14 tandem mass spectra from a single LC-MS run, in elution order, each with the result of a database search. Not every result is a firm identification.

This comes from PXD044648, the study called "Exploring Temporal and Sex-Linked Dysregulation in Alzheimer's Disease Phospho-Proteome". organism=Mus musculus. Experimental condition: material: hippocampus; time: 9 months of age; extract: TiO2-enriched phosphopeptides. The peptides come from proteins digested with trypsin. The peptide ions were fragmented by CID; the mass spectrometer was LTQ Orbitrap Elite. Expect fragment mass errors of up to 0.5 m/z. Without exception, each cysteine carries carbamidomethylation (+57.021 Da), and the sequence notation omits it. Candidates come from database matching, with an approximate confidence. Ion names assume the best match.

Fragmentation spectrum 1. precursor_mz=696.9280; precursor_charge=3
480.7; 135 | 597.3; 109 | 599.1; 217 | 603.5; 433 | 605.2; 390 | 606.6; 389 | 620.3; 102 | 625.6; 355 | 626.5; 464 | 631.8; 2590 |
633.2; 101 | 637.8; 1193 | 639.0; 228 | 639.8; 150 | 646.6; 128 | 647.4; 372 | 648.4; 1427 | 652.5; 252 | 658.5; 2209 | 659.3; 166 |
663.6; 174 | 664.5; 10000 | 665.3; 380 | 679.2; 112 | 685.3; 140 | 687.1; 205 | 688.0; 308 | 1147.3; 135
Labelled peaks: no assignments
Matches: no confident match

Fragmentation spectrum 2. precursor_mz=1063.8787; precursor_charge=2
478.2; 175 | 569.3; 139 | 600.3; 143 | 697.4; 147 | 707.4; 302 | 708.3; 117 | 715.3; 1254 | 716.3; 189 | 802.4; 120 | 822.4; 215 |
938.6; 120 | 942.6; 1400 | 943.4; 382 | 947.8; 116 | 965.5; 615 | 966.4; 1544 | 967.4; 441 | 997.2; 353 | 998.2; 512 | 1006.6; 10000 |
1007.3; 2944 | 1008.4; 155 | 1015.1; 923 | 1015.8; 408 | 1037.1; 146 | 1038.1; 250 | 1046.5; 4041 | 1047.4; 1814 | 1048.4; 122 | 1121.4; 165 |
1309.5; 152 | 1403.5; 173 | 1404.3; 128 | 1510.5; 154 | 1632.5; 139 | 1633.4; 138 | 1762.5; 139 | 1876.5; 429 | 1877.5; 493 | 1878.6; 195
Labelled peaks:
478.2  y4
707.4  y6 +ND
822.4  y7 +D
942.6  y16(2+)
600.3  b6-17
1876.5  b16-17
1015.1  p-98(2+)
708.3  y6+i
1877.5  b16-17+i
Matches: {"QN(deam)GSNDSDRYS(ph)DNDEDSK": "moderate, 75%", "QNGSN(deam)DSDRYS(ph)DNDEDSK": "very low, 5%"}

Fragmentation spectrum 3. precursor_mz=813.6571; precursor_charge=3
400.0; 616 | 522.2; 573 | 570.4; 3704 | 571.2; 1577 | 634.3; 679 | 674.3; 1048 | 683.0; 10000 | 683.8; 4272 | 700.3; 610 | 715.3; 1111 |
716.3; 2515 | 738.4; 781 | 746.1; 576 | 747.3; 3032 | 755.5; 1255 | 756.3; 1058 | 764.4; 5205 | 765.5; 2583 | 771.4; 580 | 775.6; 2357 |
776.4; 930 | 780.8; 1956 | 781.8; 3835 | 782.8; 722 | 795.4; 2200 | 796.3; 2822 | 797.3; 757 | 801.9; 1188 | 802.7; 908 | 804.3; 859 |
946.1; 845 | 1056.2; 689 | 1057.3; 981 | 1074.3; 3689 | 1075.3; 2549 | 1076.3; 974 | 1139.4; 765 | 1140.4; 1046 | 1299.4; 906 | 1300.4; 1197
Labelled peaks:
700.3  y6
1140.4  y10
683.0  y12(2+) +PQ
747.3  y13(2+) +Q
746.1  b8
1074.3  b11 +EAQ
1299.4  b13 +PQ
634.3  y12-98(2+)
674.3  y12-18(2+)
738.4  y13-18(2+)
1075.3  b11+i
Matches: {"DGGGENTDEAQPQPQSQSPS(ph)SN(deam)K": "low, 45%", "DGGGENTDEAQ(deam)PQPQSQSPS(ph)SNK": "very low, 5%", "DGGGENTDEAQPQPQS(ph)QSPSSNK picked at isotope +1": "very low, 5%"}

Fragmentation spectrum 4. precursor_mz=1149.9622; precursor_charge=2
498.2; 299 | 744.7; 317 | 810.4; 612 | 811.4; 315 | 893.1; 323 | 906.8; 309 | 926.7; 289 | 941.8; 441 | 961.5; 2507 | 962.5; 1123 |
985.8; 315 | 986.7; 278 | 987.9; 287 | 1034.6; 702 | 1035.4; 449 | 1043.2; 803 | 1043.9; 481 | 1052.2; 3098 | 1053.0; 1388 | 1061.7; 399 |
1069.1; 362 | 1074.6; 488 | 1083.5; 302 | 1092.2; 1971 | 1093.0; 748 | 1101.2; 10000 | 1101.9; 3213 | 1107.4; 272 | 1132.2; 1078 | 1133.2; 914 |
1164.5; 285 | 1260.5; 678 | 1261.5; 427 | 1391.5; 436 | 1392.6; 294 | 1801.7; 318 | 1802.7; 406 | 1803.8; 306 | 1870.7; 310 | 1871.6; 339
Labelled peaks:
498.2  y4
810.4  y7 +PSK
1034.6  y9 +GS(ph)
1260.5  y11 +PE
1801.7  b17
1391.5  b14-98
1870.7  b18-98
1101.2  p-98(2+)
811.4  y7+i
1261.5  y11+i
1392.6  b14-98+i
1802.7  b17+i
1871.6  b18-98+i
Matches: {"TESVTSGPLS(ph)PEGS(ph)PSKS(ph)PSK": "very low, 30%", "TESVTS(ph)GPLSPEGS(ph)PSKS(ph)PSK": "very low, 10%", "TESVT(ph)SGPLSPEGS(ph)PSKS(ph)PSK": "very low, 10%", "TES(ph)VTSGPLSPEGS(ph)PSKS(ph)PSK": "very low, 5%"}
Localization is not certain.

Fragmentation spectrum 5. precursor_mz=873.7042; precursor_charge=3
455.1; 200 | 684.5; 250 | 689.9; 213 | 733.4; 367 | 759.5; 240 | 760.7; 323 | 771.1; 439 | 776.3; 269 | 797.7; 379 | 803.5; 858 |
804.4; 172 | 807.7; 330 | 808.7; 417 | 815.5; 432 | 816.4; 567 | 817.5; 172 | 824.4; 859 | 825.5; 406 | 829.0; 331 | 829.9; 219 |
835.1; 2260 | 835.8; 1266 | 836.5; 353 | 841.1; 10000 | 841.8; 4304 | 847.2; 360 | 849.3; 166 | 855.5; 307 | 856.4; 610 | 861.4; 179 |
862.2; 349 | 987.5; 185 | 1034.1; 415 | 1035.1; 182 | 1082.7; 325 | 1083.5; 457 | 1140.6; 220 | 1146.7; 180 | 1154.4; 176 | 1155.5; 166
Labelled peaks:
759.5  y7
733.4  y13(2+)
855.5  y15(2+) +ED
1140.6  y21(2+)
1034.1  y20-98(2+)
803.5  y23-98(3+) or y22(3+)
841.1  p-98(3+)
Matches: {"LPEN(deam)GGNRAEDSS(ph)EGHEEEVLGGR": "moderate, 70%", "LPENGGN(deam)RAEDSS(ph)EGHEEEVLGGR": "very low, 10%"}

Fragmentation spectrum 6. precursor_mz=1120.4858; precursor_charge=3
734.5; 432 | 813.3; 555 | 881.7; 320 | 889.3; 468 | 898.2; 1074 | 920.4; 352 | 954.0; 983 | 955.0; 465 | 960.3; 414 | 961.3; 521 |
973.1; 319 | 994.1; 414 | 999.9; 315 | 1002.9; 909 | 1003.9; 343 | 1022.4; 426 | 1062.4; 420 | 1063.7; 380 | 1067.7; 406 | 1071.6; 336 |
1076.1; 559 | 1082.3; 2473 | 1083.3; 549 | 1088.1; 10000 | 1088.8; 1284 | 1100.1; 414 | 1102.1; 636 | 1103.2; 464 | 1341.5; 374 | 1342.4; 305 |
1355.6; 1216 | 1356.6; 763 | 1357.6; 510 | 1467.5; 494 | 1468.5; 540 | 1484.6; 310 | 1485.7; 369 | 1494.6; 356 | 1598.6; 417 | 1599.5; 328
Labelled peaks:
813.3  y7
1355.6  y12
1484.6  y13 +E
1598.6  y14 +N
898.2  y16(2+) +PV
1067.7  y19(2+) +DGS(ph)
960.3  b8
1341.5  b11 +HED
1002.9  b17(2+)
1467.5  b13-98
734.5  b13-98(2+)
954.0  b17-98(2+)
1088.1  p-98(3+)
1342.4  b11+i
1356.6  y12+i
1468.5  b13-98+i
1599.5  y14+i
Matches: {"TEDERITN(deam)HEDGS(ph)PVNEPNETTPLTEPEK": "high, 90%"}
Calculated monoisotopic mass: 3358.4362 Da
Precursor mass error: -0.2 ppm
Intensity explained: 61%

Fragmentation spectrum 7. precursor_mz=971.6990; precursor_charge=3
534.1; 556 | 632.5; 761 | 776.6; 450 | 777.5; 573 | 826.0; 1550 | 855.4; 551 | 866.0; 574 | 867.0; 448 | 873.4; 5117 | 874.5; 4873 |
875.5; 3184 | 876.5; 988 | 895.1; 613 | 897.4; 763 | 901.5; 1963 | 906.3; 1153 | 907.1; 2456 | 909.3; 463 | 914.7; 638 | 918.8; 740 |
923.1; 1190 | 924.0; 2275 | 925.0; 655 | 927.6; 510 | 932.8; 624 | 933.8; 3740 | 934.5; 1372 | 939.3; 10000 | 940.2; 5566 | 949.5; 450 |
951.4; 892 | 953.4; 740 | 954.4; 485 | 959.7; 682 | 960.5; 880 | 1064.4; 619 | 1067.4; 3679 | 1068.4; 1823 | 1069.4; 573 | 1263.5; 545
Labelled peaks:
855.4  y7
1067.4  y9 +PD
1263.5  y11 +PV
632.5  y11(2+)
959.7  y16(2+)
933.8  y23(3+)
826.0  b13(2+)
924.0  b15(2+) +PV
953.4  y8-17
897.4  b8-98
939.3  p-98(3+)
954.4  y8-17+i
1068.4  y9+i
Matches: {"DENERAS(ph)LS(ph)PM(ox)DEPVPDSES(ph)PVEK": "moderate, 65%", "DENERAS(ph)LS(ph)PM(ox)DEPVPDS(ph)ESPVEK": "very low, 10%"}
Localization is not certain.

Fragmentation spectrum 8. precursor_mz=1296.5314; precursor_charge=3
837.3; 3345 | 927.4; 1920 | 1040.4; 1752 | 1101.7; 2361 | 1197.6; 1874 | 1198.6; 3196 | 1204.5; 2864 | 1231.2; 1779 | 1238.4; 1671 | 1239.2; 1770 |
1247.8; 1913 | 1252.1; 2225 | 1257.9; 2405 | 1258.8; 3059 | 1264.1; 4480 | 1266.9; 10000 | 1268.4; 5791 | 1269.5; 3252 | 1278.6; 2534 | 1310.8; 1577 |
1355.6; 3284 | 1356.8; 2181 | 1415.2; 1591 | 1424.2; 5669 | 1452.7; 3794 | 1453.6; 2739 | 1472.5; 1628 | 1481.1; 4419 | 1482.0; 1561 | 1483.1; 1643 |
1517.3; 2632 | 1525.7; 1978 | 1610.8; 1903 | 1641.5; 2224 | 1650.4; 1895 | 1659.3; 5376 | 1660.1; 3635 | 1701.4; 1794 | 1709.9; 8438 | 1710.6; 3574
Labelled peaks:
837.3  y9
927.4  y18(2+)
1424.2  y26(2+)
1452.7  y27(2+) +G
1481.1  y28(2+) +G
1610.8  y31(2+) +TSA
1659.3  y32(2+) +P
1709.9  y33(2+) +T
1040.4  b11
1268.4  b13 +PM
1525.7  b28(2+)
1641.5  b31(2+) +SSG
1415.2  y26-18(2+)
1650.4  y32-18(2+)
1197.6  b23-98(2+)
1355.6  b26-98(2+)
1269.5  b13+i
Matches: {"EEPITPTSAGGPMS(ph)PQEDEAEEESDNELSSGTGDVSK picked at isotope +1": "low, 60%", "EEPITPTSAGGPMSPQEDEAEEES(ph)DNELSSGTGDVSK picked at isotope +1": "very low, 15%", "EEPITPTSAGGPMSPQEDEAEEESDNELS(ph)SGTGDVSK picked at isotope +1": "very low, 5%"}
Localization is not certain.

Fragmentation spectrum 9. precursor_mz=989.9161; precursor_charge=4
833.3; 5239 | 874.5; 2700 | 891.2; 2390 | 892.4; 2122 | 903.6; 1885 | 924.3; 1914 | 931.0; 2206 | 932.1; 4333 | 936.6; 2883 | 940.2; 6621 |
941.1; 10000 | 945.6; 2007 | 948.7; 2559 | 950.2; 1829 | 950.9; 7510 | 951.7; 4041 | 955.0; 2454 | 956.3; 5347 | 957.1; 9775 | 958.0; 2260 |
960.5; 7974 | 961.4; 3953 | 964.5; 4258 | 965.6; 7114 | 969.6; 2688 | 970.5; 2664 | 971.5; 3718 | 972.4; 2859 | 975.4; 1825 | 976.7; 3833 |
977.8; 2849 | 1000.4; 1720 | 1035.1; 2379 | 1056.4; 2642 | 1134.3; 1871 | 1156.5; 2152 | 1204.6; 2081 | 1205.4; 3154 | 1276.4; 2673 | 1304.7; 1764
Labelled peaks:
833.3  y7
1000.4  y8 +S(ph)
1134.3  b11
1205.4  b12 +A
1276.4  b13 +A
965.6  p-98(4+)
Matches: {"APSPEPPTEEVAAETNST(ph)PDDLEAQDALS(ph)PETTEEK picked at isotope +1": "very low, 25%", "APSPEPPTEEVAAETNS(ph)TPDDLEAQDALS(ph)PETTEEK picked at isotope +1": "very low, 15%", "APSPEPPTEEVAAET(ph)NSTPDDLEAQDALS(ph)PETTEEK picked at isotope +1": "very low, 5%"}
Localization is not certain.

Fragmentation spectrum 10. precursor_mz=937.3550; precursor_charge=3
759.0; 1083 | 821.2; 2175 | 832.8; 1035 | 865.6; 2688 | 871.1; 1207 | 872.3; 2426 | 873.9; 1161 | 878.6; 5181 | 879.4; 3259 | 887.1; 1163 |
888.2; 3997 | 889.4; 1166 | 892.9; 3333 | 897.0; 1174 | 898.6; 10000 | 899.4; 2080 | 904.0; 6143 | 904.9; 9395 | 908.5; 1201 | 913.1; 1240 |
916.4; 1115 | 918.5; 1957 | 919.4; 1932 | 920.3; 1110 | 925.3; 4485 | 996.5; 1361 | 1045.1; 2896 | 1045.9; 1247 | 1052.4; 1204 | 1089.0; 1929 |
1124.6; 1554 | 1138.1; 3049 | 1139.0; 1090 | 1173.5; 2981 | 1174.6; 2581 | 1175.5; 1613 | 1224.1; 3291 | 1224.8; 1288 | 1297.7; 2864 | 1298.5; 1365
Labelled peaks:
897.0  y14(2+)
1045.1  y16(2+) +S(ph)E
1138.1  y17(2+) +W
1173.5  y18(2+) +A
1224.1  y19(2+) +T
1297.7  y20(2+) +F
865.6  y20(3+)
918.5  b14(2+)
1089.0  y17-98(2+)
1124.6  y18-98(2+)
904.0  p-98(3+)
Matches: {"NTFTAWS(ph)EEDS(ph)DYEIDDRDVNK picked at isotope +1": "low, 40%", "NTFTAWSEEDS(ph)DY(ph)EIDDRDVNK picked at isotope +1": "very low, 25%", "NTFTAWS(ph)EEDSDY(ph)EIDDRDVNK picked at isotope +1": "very low, 15%"}
Localization is not certain.

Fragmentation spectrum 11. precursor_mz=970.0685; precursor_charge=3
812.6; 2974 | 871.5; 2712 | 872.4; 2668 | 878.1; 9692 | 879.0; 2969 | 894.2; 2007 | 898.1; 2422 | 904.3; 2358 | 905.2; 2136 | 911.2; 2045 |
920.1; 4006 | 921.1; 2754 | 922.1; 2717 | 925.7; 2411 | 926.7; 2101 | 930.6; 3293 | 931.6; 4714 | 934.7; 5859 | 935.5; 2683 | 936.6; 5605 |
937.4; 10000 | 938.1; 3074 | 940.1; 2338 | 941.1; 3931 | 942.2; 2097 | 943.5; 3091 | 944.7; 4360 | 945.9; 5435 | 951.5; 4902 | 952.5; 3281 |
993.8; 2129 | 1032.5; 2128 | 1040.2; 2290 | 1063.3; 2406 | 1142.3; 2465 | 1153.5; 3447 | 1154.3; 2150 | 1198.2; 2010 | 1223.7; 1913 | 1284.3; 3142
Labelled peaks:
812.6  y14(2+)
878.1  y15(2+) +M
934.7  y16(2+) +I
1063.3  y19(2+) +DAA
1142.3  y21(2+) +SA
898.1  b9
1040.2  b11 +AA
1284.3  b13 +IM
920.1  b18(2+)
904.3  y8-18
937.4  p-98(3+)
Matches: {"GAES(ph)AESADAAIMNNDPNFTETIDESK picked at isotope +1": "low, 40%", "GAESAES(ph)ADAAIMNNDPNFTETIDESK picked at isotope +1": "very low, 30%", "GAES(ph)AESADAAIMNN(deam)DPNFTETIDESK": "very low, 5%", "GAES(ph)AESADAAIMN(deam)NDPNFTETIDESK": "very low, 5%"}

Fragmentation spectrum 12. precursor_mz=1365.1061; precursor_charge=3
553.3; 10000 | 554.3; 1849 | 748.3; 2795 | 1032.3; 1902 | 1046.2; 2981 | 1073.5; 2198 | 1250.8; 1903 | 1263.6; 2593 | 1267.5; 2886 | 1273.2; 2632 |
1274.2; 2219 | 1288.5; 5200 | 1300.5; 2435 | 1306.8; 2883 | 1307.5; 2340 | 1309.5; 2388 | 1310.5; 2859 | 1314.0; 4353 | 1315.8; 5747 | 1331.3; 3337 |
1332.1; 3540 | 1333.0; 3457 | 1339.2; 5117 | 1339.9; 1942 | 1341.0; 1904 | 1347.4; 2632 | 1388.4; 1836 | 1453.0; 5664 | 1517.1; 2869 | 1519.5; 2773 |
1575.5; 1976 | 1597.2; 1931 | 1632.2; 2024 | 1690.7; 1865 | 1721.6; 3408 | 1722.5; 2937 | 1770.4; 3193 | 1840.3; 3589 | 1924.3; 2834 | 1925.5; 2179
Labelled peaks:
553.3  y5
1073.5  y9
1575.5  y13
1690.7  y14 +D
1032.3  y17(2+) +EDE
1288.5  y21(2+)
1597.2  y26(2+)
1273.2  b10
1388.4  b11 +D
1770.4  b28(2+)
1046.2  b9-98
1721.6  b28-98(2+)
1632.2  b13 or b26(2+)
1332.1  p-98(3+)
554.3  y5+i
1274.2  b10+i
Matches: {"EDS(ph)DEDEDEEDEDDS(ph)DEDEDDEEEDEFEPPIVK picked at isotope +1": "high, 90%"}
Calculated monoisotopic mass: 4091.3057 Da
Intensity explained: 40%

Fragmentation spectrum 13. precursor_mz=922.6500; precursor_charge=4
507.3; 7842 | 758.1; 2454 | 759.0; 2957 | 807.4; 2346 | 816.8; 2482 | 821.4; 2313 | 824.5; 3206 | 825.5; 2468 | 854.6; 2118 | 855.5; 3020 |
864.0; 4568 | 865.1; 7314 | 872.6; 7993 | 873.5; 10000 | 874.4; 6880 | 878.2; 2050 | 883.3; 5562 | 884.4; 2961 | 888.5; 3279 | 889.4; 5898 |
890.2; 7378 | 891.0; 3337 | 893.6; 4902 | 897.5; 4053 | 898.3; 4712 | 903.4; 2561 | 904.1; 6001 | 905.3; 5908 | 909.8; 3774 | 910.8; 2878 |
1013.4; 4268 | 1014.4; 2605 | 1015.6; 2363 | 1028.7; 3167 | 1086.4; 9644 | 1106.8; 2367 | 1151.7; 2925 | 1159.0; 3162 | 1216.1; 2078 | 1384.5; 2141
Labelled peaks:
1013.4  y10
507.3  y10(2+)
890.2  y17(2+)
1086.4  y20(2+) +PES(ph)
1151.7  y21(2+) +M
1216.1  y22(2+) +Q
1384.5  b13
898.3  p-98(4+)
1014.4  y10+i
Matches: {"EVDPSTGELQSLQMPES(ph)EGPSS(ph)LDPSQEGPTGLK picked at isotope +1": "very low, 20%", "EVDPSTGELQSLQMPESEGPS(ph)S(ph)LDPSQEGPTGLK picked at isotope +1": "very low, 15%", "EVDPSTGELQSLQMPES(ph)EGPS(ph)SLDPSQEGPTGLK picked at isotope +1": "very low, 10%"}
Localization is not certain.

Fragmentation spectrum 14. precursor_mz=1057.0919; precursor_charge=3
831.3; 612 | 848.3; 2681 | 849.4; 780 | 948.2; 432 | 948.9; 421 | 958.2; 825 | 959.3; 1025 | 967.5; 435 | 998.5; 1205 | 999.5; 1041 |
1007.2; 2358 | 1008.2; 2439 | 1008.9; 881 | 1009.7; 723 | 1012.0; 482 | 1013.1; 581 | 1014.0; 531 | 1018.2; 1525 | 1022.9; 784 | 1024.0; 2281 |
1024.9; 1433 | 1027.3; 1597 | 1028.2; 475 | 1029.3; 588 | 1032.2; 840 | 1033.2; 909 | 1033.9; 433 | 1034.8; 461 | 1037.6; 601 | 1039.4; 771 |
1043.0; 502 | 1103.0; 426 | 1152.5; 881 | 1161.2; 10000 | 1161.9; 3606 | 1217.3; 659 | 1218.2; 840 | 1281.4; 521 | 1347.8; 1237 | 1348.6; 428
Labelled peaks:
998.5  y17(2+)
1161.2  y20(2+) +PEV
1347.8  y23(2+) +PYI
848.3  b7
831.3  b7-17
849.4  b7+i
Matches: {"NCEAPYIPEVSS(ph)PTDTSNFDVDDDCLK picked at isotope +1": "very low, 35%", "NCEAPYIPEVS(ph)SPTDTSNFDVDDDCLK picked at isotope +1": "very low, 10%"}
Localization is not certain.